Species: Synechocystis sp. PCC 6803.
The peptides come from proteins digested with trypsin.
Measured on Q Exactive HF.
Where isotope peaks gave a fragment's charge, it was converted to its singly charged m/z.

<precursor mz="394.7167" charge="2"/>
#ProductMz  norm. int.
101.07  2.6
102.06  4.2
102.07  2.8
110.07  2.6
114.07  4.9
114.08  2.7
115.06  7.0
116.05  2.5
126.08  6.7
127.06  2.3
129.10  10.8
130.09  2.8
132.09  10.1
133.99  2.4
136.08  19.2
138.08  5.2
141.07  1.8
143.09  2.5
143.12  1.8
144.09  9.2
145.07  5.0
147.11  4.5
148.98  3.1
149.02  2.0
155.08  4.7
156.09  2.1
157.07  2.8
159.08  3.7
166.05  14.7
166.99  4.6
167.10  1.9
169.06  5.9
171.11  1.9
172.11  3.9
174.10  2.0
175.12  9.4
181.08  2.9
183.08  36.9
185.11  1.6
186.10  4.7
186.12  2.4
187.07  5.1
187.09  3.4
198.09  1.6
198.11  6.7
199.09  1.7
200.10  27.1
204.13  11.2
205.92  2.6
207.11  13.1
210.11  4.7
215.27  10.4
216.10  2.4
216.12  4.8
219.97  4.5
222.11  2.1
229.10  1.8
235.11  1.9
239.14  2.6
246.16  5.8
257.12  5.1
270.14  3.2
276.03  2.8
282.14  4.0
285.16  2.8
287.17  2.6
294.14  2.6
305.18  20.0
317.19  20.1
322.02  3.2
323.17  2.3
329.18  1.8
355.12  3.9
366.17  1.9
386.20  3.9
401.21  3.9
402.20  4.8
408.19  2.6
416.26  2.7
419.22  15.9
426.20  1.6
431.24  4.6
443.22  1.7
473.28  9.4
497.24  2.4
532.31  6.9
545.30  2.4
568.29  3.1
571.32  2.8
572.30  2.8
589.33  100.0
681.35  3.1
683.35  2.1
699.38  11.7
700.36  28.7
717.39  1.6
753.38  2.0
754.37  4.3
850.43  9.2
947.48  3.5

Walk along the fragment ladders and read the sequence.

With a charge of 2+, the precursor at m/z 394.7167 amounts to 787.419 Da as a neutral molecule.

The y series goes from the C-terminus, and its starting value is water plus a proton (19.018):
y1 147.11: +128.09 = K
y2 204.13: +57.02 = G
y3 305.18: +101.05 = T
y4 419.22: +114.04 = N
y5 532.31: +113.09 = L/I
y6 589.33: +57.02 = G
y7 717.39: +128.06 = Q
The whole peptide (MH+) lies 71.04 above the last y ion, matching A

b-ion series, N-terminus onward, starting at 1.007 (a proton):
b2 200.10: +199.09 = a gap that could be A + Q
b3 257.12: +57.02 = G

The matched peptide reads AQGLNTGK and has a calculated mass of 787.419 Da. The ladders do not distinguish L from I.

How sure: 99%
Peaks accounted for: immonium Q at 101.07, y1-H2O at 129.10, y1-NH3 at 130.09, internal TG-H2O at 141.07, internal GL-CO at 143.12, y1 at 147.11, internal TG at 159.08, internal GL at 171.11, a2 at 172.11, b2-NH3 at 183.08, y2-H2O at 186.12, internal NT-H2O at 198.09, b2 at 200.10, y2 at 204.13, internal NT at 216.10, b3 at 257.12, internal GLN at 285.16, y3-H2O at 287.17, y3 at 305.18, internal LNT at 329.18, precursor-NH3²⁺ at 386.20, y4-H2O at 401.21, y4-NH3 at 402.20, y4 at 419.22, y5 at 532.31, y6-H2O at 571.32, y6-NH3 at 572.30, y6 at 589.33, y7-H2O at 699.38, y7-NH3 at 700.36, y7 at 717.39